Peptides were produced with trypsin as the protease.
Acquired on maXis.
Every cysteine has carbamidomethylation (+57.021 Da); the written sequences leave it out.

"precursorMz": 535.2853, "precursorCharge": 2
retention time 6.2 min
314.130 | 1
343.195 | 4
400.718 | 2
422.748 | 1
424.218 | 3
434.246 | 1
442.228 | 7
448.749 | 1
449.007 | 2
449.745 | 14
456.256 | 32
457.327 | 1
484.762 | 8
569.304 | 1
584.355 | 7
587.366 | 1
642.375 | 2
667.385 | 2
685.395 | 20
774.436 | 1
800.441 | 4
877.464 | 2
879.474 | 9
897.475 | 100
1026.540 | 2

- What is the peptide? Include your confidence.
  TAPDTKPSPR
Confidence in the match: 0.99

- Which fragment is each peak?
  400.718 -> y7(2+), 442.228 -> int. PDTK, 456.256 -> y4, 484.762 -> y9(2+), 584.355 -> y5, 667.385 -> y6-H2O, 685.395 -> y6, 800.441 -> y7, 879.474 -> y8-H2O, 897.475 -> y8